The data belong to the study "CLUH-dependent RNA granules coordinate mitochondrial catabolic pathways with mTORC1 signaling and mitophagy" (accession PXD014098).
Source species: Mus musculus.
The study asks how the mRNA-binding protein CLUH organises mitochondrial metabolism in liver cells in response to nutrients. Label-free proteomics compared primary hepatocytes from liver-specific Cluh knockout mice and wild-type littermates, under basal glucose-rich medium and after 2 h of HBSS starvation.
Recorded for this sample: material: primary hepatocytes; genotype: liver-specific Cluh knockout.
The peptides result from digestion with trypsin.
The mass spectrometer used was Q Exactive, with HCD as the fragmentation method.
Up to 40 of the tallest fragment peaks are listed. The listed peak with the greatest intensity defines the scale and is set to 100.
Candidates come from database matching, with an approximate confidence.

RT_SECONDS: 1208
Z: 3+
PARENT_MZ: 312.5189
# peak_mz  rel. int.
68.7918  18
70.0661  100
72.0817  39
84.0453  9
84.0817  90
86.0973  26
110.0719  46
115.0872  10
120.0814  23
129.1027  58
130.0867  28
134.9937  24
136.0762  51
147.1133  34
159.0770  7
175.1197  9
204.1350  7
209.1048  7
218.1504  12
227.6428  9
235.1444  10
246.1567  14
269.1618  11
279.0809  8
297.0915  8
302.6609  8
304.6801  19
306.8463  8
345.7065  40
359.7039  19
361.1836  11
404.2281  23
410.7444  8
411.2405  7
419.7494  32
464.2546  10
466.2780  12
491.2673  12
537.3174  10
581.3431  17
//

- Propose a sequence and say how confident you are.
  PERVVHAK
Reliability: firm, 99%

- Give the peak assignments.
  - immonium P, 70.0661
- immonium K-17, 84.0817
- y1-18, 129.1027
- immonium H, 110.0719
- immonium V, 72.0817
- y1, 147.1133
- y7^2, 419.7494
- y1-17, 130.0867
- b6^2, 359.7039
- b5, 581.3431
- y2, 218.1504
- y4^2, 227.6428
- immonium E-18, 84.0453
- parent-17^3, 306.8463
- y7-18^2, 410.7444
- int HA, 209.1048
- y7-17^2, 411.2405

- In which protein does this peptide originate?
  Catalase (Cat, P24270), residues 70 to 77; the same sequence is also encoded elsewhere (other genes: 1).

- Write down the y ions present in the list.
  y1, y2, y4 and y7.

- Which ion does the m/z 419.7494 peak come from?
  Peak at m/z 419.7494, assigned y7^2: the last 7 residues (ERVVHAK), charge 2+.